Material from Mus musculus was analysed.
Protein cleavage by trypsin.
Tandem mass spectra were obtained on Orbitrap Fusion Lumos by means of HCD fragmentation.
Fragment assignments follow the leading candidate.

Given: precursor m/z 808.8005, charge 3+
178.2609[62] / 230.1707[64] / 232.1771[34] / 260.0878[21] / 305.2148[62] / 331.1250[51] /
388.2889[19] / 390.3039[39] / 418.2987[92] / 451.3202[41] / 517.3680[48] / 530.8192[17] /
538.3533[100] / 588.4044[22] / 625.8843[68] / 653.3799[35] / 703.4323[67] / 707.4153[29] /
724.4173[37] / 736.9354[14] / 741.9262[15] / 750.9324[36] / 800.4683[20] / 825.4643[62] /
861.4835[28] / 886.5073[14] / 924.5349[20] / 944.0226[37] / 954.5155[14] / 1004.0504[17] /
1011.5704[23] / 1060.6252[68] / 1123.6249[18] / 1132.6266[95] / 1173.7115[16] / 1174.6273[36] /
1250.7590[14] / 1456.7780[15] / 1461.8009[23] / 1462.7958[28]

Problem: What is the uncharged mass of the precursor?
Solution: First m/z − 1.00728, then × 3: 2423.380 Da.

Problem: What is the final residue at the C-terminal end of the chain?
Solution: That is lysine (K).

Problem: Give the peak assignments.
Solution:
| m/z | ion |
|---|---|
| 451.32 | y1 +K(tmtpro) |
| 538.35 | y2 +S |
| 653.38 | y3 +N(deam) |
| 724.42 | y4 +A |
| 825.46 | y5 +T |
| 924.53 | y6 +V |
| 1011.57 | y7 +S |
| 1174.63 | y8 +Y |
| 861.48 | y10(2+) +K(tmtpro)D |
| 954.52 | y12(2+) +AD |
| 1004.05 | y13(2+) +V |
| 418.30 | b1 +(tmtpro)-I |
| 517.37 | b2 +V |
| 588.40 | b3 +A |
| 703.43 | b4 +D |
| 1250.76 | b6 +K(tmtpro)D |
| 625.88 | b6(2+) |
| 707.42 | b7(2+) +Y |
| 750.93 | b8(2+) +S |
| 800.47 | b9(2+) +V |
| 886.51 | b11(2+) +TA |
| 944.02 | b12(2+) +N(deam) |
| 741.93 | b8-H2O(2+) |
| 390.30 | a1 |
| 305.21 | intact tag |

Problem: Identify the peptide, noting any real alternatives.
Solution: (tmtpro)-IVADK(tmtpro)DYSVTAN(deam)SK(tmtpro) - confident

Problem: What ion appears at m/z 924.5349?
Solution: At m/z 924.5349 the ion is y6, which denotes the last 6 residues (VTANSK), charge 1+.

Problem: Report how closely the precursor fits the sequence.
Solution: theoretical_mz=808.7983; error=+2.8 ppm.